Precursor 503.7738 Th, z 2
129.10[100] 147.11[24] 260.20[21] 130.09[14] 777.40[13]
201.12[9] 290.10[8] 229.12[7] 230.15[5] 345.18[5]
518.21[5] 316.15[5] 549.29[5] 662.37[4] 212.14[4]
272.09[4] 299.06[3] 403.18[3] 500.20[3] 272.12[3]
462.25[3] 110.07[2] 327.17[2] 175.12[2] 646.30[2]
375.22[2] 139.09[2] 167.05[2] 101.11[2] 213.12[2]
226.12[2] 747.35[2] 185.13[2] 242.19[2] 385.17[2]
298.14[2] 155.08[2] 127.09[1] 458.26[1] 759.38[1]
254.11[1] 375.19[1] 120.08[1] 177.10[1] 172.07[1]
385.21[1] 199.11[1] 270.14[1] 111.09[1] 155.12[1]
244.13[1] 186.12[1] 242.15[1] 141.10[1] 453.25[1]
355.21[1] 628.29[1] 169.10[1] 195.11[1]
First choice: TKDLSSDIK
ID confidence: 0.99
Chemical formula: C42H75N11O17
Calculated monoisotopic mass: 1005.5342 Da
Intensity explained: 77%
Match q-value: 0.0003
Precursor neutral mass: 1005.533 Da
Order taken from the database: none
Peak assignments:
129.10[100][y1-H2O] 147.11[24][y1] 260.20[21][y2] 130.09[14][y1-NH3] 777.40[13][y7]
201.12[9][n/a] 290.10[8][int(SSD)] 229.12[7][n/a] 230.15[5][b2] 345.18[5][b3]
518.21[5][n/a] 316.15[5][int(DLS)] 549.29[5][y5] 662.37[4][y6] 212.14[4][b2-H2O]
272.09[4][int(SSD-H2O)] 299.06[3][n/a] 403.18[3][int(DLSS)] 500.20[3][n/a] 272.12[3][n/a]
462.25[3][y4] 110.07[2][n/a] 327.17[2][b3-H2O] 175.12[2][n/a] 646.30[2][n/a]
375.22[2][y3] 139.09[2][n/a] 167.05[2][n/a] 101.11[2][imm. K] 213.12[2][b2-NH3]
226.12[2][n/a] 747.35[2][b7] 185.13[2][n/a] 242.19[2][y2-H2O] 385.17[2][n/a]
298.14[2][int(DLS-H2O)] 155.08[2][n/a] 127.09[1][n/a] 458.26[1][b4] 759.38[1][y7-H2O]
254.11[1][n/a] 375.19[1][n/a] 120.08[1][n/a] 177.10[1][n/a] 172.07[1][n/a]
385.21[1][n/a] 199.11[1][n/a] 270.14[1][n/a] 111.09[1][n/a] 155.12[1][n/a]
244.13[1][n/a] 186.12[1][n/a] 242.15[1][n/a] 141.10[1][n/a] 453.25[1][y8++]
355.21[1][n/a] 628.29[1][n/a] 169.10[1][n/a] 195.11[1][n/a]

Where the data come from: Organism of origin: Rattus norvegicus. Recorded for this sample: method: nanoLC-MS/MS, data-dependent acquisition, label-free. Proteins were cut into peptides with trypsin.